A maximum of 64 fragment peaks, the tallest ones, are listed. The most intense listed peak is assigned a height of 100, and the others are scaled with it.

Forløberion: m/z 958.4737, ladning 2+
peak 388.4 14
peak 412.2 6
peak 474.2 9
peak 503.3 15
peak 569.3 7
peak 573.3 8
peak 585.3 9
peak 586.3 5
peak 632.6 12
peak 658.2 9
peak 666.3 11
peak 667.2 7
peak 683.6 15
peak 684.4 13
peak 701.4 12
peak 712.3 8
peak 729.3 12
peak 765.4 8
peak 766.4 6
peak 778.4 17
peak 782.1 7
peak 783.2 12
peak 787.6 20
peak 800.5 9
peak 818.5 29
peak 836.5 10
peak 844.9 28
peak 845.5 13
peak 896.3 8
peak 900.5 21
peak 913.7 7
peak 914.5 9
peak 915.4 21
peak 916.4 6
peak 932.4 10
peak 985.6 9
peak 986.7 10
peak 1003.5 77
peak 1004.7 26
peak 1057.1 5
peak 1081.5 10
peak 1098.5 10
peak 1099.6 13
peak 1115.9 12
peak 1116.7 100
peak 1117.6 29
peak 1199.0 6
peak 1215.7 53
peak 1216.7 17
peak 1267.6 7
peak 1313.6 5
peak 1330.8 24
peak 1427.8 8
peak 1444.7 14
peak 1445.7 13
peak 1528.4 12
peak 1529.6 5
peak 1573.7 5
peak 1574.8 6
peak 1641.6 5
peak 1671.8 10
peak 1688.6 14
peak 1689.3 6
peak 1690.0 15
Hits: {"VQDENDVLANWEDIKK": "confident, 99%"}
Modifications: none
Theoretical neutral mass: 1914.9323 Da
Share of listed intensity explained: 69%
Bond coverage: 13 of 15
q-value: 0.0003
Protein: Uncharacterized protein YabN (yabN, P37556)
Position in protein: 333-348
Observed mass: 1914.933 Da
Interpreted peaks: 388.4 is y3 +IKK, 503.3 is y4 +D, 632.6 is y5 +E, 818.5 is y6 +W, 932.4 is y7 +N, 1003.5 is y8 +A, 1116.7 is y9 +L, 1215.7 is y10 +V, 1330.8 is y11 +D, 1444.7 is y12 +N, 1573.7 is y13 +E, 787.6 is y13²⁺, 1688.6 is y14 +D, 844.9 is y14²⁺, 701.4 is b6, 1098.5 is b10, 1641.6 is b14, 914.5 is y7-H2O, 985.6 is y8-H2O, 1099.6 is y9-NH3, 1313.6 is y11-NH3, 1427.8 is y12-NH3, 1671.8 is y14-NH3, 569.3 is b5-NH3, 684.4 is b6-NH3, 783.2 is b7-NH3, 896.3 is b8-NH3, 1081.5 is b10-NH3, 1267.6 is b11-NH3, 800.5 is b7 or y6-H2O, 1004.7 is y8+i, 1117.6 is y9+i, 1216.7 is y10+i, 1445.7 is y12+i

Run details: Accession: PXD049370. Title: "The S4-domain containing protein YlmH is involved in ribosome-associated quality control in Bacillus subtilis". Material from Bacillus subtilis subsp. subtilis str. 168 was analysed. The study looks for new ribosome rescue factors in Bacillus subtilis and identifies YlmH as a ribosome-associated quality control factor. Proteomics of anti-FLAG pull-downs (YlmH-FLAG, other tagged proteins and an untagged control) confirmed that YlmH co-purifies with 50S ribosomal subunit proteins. FLAG-tagged protein pulled down with anti-FLAG M2 beads from LB-grown cells, SDS-PAGE, in-gel trypsin digestion, C18 cleanup; Easy-nLC 1200, 50 cm C18 column, 60 min gradient, Q Exactive Plus, HCD, label-free. Experimental condition: strain: 168; material: cells; medium: LB; extract: anti-FLAG affinity pull-down, in-gel tryptic digest. For digestion, trypsin was used. Source instrument: Q Exactive Plus. The fragment scans are low resolution (about ±0.5 m/z).